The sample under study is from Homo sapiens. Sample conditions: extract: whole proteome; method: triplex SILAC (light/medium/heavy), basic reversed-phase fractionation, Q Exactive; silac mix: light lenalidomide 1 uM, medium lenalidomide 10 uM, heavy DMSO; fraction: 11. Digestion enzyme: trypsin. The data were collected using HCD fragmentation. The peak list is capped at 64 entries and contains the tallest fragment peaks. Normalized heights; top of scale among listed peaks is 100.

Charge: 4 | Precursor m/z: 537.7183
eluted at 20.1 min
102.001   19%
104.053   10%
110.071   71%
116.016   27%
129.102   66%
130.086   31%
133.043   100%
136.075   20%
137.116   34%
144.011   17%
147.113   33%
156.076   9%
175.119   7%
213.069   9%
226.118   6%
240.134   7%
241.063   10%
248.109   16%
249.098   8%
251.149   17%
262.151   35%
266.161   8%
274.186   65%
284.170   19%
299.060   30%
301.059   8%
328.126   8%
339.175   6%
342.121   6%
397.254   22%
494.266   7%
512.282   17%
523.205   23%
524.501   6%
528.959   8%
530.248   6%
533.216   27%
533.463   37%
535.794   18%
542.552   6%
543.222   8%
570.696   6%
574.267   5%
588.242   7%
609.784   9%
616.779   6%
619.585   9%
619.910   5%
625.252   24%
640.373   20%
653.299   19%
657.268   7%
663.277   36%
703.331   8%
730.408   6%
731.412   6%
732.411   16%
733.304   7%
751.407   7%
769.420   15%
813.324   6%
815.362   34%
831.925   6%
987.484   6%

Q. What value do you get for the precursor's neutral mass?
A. In daltons, 2146.844, from (m/z − 1.00728) × 4.

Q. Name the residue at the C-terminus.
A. K, that is, lysine.

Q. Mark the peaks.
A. y1 at 147.113; y2 at 284.170; y3 at 397.254; y4 at 512.282; y5 at 640.373; y6 at 769.420; y8 at 987.484; y9++ at 574.267; y10++ at 609.784; y11++ at 653.299; y12++ at 733.304; y13++ at 813.324; y13+++ at 542.552; y14+++ at 588.242; y16+++ at 663.277; b4 at 523.205; b5++ at 342.121; y1-H2O at 129.102; y1-NH3 at 130.086; y2-H2O at 266.161; y4-H2O at 494.266; y6-H2O at 751.407; a1 at 133.043; parent-H2O++++ at 533.216; parent-NH3++++ at 533.463; int(PQ) at 226.118; int(IH) at 251.149; imm M at 104.053; imm H at 110.071

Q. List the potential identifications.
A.
1. C[Carbamidomethyl]PQHC[Carbamidomethyl]C[Carbamidomethyl]SAC[Carbamidomethyl]SMEKDIHK (confidence 99%)

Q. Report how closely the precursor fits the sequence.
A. Error in ppm: -1.6 (calculated m/z 537.7192).

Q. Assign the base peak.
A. The identity of the m/z 133.043 peak is a1: the first residue (C), charge 1+, minus CO.